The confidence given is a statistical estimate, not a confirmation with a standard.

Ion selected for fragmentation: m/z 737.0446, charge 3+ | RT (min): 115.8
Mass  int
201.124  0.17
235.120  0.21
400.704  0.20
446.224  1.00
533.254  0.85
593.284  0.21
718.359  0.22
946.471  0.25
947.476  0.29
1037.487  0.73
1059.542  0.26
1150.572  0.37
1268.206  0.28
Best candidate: HPTIGPNTQIINYQVSPDSK
Est. probability: 90%
PTMs: none
Precursor mass error: -2.5 ppm
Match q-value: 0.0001
Protein match: Clathrin heavy chain (CHC, B8C8U9)
Stretches of unproven order: H1-P2, T3-Q9, N12-V15, P17-K20
Fragment matches:
446.224,y4
533.254,y5
1037.487,y9
1150.572,y10
235.120,b2
946.471,b9
400.704,b8-H2O 2+
947.476,b9 M+1

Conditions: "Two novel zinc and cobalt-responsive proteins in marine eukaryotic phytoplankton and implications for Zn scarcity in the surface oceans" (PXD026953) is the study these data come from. The sample: organism: Thalassiosira pseudonana; strain: CCMP1335; material: whole cells; treatment: zinc added (no cobalt); time: log phase; medium: EDTA-buffered trace metal seawater medium. The protease here was trypsin. The data come from Q Exactive.